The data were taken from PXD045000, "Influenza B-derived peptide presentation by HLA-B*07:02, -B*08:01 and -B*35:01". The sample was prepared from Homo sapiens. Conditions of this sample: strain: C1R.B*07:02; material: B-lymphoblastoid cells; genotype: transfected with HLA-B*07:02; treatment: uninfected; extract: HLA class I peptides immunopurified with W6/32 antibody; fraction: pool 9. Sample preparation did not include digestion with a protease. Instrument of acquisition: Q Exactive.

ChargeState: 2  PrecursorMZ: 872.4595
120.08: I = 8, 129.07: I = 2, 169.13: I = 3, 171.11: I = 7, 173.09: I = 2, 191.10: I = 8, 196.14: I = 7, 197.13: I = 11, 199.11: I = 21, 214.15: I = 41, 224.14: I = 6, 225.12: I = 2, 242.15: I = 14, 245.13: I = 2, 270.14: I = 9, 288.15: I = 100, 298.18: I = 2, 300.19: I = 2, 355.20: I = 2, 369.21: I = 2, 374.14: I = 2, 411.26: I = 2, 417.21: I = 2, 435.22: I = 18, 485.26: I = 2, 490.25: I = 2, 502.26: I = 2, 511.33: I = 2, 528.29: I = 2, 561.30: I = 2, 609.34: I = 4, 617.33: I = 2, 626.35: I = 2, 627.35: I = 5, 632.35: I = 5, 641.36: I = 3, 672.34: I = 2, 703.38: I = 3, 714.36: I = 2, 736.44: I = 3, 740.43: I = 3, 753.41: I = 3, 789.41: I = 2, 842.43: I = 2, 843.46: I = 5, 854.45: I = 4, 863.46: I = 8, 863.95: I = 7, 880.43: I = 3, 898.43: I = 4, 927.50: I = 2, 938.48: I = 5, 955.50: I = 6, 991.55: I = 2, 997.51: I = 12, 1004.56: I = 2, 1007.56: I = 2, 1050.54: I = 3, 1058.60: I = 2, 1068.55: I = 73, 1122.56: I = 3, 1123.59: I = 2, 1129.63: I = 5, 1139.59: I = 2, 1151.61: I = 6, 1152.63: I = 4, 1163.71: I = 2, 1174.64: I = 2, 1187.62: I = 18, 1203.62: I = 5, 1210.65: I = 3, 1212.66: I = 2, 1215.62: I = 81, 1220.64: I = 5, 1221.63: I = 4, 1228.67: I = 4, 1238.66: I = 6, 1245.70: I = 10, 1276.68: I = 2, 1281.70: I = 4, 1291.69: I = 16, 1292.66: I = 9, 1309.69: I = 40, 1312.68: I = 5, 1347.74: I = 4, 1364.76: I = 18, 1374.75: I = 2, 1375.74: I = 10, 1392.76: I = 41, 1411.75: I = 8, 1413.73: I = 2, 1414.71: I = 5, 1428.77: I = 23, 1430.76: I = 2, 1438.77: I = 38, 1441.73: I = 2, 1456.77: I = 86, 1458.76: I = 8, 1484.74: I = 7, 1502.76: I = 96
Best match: QIPEM[+15.9949]ARLPSVAFPTA
How sure: confident, 99%
Mods: oxidation on M5 | Precursor mass error: +1.1 ppm | Matched intensity: 64% | Bonds covered: 11 of 15 | Observed mass: 1742.904 Da | Residues the ladder does not order: Q1-I2, P3-E4, P9-S10, T15-A16
Fragment matches: 171.11 is int(VA), 173.09 is y2-H2O+, 191.10 is y2+, 199.11 is int(PT), 214.15 is a2+, 224.14 is b2-H2O+, 225.12 is b2-NH3+, 242.15 is b2+, 245.13 is int(FP), 270.14 is y3-H2O+, 288.15 is y3+, 298.18 is int(LPS), 355.20 is int(PSVA), 374.14 is int(PEM[+15.9949]), 417.21 is y4-H2O+, 435.22 is y4+, 714.36 is int(PEM[+15.9949]ARL), 789.41 is y8+, 842.43 is b7+, 863.46 is precursor-H2O++, 863.95 is precursor-NH3++, 938.48 is b8-NH3+, 955.50 is b8+, 1058.60 is y10+, 1122.56 is b10-NH3+, 1129.63 is y11+, 1139.59 is b10+, 1210.65 is a11+, 1220.64 is b11-H2O+, 1221.63 is b11-NH3+, 1238.66 is b11+, 1245.70 is b12-CH4SO+, 1276.68 is y12+, 1281.70 is a12+, 1291.69 is b12-H2O+, 1292.66 is b12-NH3+, 1309.69 is b12+, 1392.76 is b13-CH4SO+, 1428.77 is a13+, 1438.77 is y14-CH4SO+, 1456.77 is b13+, 1484.74 is y14-H2O+, 1502.76 is y14+